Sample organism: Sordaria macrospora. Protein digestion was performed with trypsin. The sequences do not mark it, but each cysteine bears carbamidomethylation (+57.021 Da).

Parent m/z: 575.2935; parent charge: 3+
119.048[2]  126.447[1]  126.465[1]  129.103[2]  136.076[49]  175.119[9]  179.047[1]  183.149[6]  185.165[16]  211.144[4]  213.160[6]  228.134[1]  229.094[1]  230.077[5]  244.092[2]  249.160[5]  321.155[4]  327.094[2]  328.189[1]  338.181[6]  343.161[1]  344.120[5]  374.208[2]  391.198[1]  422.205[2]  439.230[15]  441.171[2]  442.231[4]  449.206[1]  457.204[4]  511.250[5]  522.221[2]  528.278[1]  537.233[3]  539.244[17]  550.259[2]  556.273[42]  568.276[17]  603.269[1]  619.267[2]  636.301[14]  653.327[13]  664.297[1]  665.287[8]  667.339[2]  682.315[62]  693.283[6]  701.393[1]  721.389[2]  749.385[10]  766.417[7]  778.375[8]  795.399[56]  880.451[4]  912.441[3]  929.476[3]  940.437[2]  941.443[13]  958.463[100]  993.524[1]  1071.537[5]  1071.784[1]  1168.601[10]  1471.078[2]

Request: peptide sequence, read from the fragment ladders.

The 3+ precursor ion, m/z 575.2935, has neutral mass 1722.859 Da.

y series, C-terminal residue first, counted from water plus a proton (19.018):
y1 175.119: +156.101 = R
y2 338.181: +163.062 = Y
y3 439.230: +101.049 = T
y4 568.276: +129.046 = E
y5 682.315: +114.039 = N
y6 795.399: +113.084 = L/I
y7 958.463: +163.064 = Y
y8 1071.537: +113.074 = L/I
y9 1168.601: +97.064 = P
Mass difference, last y ion to MH+: 555.26 = a stretch that the mass alone does not identify

b series, read from the N-terminus, beginning at a proton (1.007):
b2 213.160: +212.153 = perhaps L/I + V (order unknown)
b3 328.189: +115.029 = D
b4 442.231: +114.042 = N
b5 556.273: +114.042 = N
b6 653.327: +97.054 = P
b7 766.417: +113.090 = L/I
b8 929.476: +163.059 = Y

So far the sequence reads [212.153]DNNPLYLNETYR, with masses in place of the unread parts. Read L as L or I.

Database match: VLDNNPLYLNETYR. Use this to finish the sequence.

VL weighs 212.152, for the gap of 212.153.
Peptide mass: 1722.858 Da (calculated).

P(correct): 0.99
Fragment annotation:
ion	m/z
immonium Y	136.08
y1	175.12
internal PL-CO	183.15
a2	185.17
internal PL	211.14
b2	213.16
internal LN	228.13
internal NN	229.09
internal DN	230.08
internal NE	244.09
y2-NH3	321.16
b3	328.19
y2	338.18
internal LDN	343.16
internal DNN	344.12
internal PLY	374.21
internal YLN	391.20
y3-NH3	422.21
y3	439.23
internal DNNP	441.17
b4	442.23
internal LDNN	457.20
a5	528.28
b5-NH3	539.24
y4-H2O	550.26
b5	556.27
y4	568.28
b6-NH3	636.30
b6	653.33
y5-H2O	664.30
y5-NH3	665.29
y5	682.32
b7-NH3	749.39
b7	766.42
y6-NH3	778.38
y6	795.40
b8-NH3	912.44
b8	929.48
y7-NH3	941.44
y7	958.46
y8	1071.54
y9	1168.60